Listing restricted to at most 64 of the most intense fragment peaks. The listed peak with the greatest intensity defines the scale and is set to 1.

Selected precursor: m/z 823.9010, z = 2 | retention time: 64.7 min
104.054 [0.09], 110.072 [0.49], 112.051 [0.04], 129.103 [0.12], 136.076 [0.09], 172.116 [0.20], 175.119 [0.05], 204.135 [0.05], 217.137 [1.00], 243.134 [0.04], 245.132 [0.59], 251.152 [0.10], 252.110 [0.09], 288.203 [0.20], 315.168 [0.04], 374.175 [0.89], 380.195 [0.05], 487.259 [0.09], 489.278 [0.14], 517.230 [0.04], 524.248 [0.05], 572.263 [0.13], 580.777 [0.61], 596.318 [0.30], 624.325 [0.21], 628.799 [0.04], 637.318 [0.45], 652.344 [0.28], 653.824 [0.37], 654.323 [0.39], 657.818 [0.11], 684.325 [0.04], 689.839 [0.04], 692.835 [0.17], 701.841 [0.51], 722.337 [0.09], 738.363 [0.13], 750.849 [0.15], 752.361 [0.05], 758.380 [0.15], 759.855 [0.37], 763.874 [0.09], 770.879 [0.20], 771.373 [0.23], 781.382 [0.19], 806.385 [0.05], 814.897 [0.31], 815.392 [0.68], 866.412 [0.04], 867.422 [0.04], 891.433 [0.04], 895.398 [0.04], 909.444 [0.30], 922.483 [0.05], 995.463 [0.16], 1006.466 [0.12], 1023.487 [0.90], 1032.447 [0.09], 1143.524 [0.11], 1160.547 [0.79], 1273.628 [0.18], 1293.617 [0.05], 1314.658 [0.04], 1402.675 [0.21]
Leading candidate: MIELHNQEYREGK
Certainty: high
Lower-ranked matches: -
PTMs: none | Molecular formula: C70H111N21O23S | Calculated monoisotopic mass: 1645.7882 Da | Precursor mass error: -0.5 ppm | Bond coverage: 12 of 12 | Organism: Homo sapiens | Residues the ladder does not order: none
Labelled peaks: 104.054 [immonium M], 110.072 [immonium H], 129.103 [y1-H2O], 136.076 [immonium Y], 204.135 [y2], 217.137 [a2], 243.134 [int IE], 245.132 [b2], 251.152 [int LH], 252.110 [int HN], 315.168 [y3-H2O], 374.175 [b3], 380.195 [int ELH], 487.259 [b4], 489.278 [y4], 572.263 [y9-NH3 2+], 580.777 [y9 2+], 624.325 [b5], 628.799 [y10-NH3 2+], 637.318 [y10 2+], 652.344 [y5], 657.818 [b10 2+], 692.835 [y11-H2O 2+], 701.841 [y11 2+], 722.337 [b11 2+], 738.363 [b6], 750.849 [b12 2+], 758.380 [y12 2+], 781.382 [y6], 814.897 [precursor-H2O 2+], 815.392 [precursor-NH3 2+], 866.412 [b7], 867.422 [b7 isotope], 891.433 [y7-H2O], 909.444 [y7], 995.463 [b8], 1006.466 [y8-NH3], 1023.487 [y8], 1143.524 [y9-NH3], 1160.547 [y9], 1273.628 [y10], 1402.675 [y11]

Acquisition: Origin (species): Homo sapiens. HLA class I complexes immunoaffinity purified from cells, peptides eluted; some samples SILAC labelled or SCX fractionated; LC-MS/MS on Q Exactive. Sample conditions: material: cells; extract: HLA class I bound peptides (immunoprecipitation); fraction: SCX fraction 3. Note that fragmentation was by HCD.